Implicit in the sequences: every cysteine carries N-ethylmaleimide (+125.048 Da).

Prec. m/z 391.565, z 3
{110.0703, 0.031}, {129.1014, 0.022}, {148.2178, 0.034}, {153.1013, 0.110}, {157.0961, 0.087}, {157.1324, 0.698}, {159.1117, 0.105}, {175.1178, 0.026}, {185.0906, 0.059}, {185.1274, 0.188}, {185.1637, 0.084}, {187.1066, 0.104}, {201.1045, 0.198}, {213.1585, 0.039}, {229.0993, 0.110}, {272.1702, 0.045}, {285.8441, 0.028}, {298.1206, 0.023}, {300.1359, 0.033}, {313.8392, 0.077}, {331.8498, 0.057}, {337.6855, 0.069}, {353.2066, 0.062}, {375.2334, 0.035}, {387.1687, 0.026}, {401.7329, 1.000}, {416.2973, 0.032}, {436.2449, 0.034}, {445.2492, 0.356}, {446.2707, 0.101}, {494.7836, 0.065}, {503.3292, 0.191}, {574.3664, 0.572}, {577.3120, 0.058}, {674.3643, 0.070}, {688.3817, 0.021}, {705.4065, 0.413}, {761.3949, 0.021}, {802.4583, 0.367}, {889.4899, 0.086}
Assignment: ALVSPMASLRK
Estimated confidence: 0.99
Elemental formula: C51H93N15O14S
Calculated mass: 1171.6747 Da
Cleavages seen: 7 of 10
Cleavage: one end was not made by the enzyme
Stretches of unproven order: A1-L2, L9-K11
Assigned peaks:
* 129.1014 = y1-H2O
* 157.0961 = internal-SP-CO
* 157.1324 = a2
* 159.1117 = internal-VS-CO
* 185.0906 = internal-SP
* 185.1274 = b2
* 185.1637 = internal-LV-CO
* 187.1066 = internal-VS
* 201.1045 = internal-PM-CO
* 213.1585 = internal-LV
* 229.0993 = internal-PM
* 300.1359 = internal-PMA
* 353.2066 = y6++
* 387.1687 = internal-SPMA
* 401.7329 = y7++
* 416.2973 = y3
* 436.2449 = y8-H2O++
* 445.2492 = y8++
* 494.7836 = y9++
* 503.3292 = y4
* 574.3664 = y5
* 688.3817 = y6-NH3
* 705.4065 = y6
* 802.4583 = y7
* 889.4899 = y8

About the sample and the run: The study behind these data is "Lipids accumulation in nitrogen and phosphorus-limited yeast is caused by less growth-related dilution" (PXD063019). Species in the dataset: Yarrowia lipolytica and Rhodotorula toruloides. Experimental condition: strain: IFO0880; material: cells; method: label-free data-dependent acquisition, Orbitrap Fusion Lumos. Digestion of the proteins employed trypsin. Fragmentation method: HCD.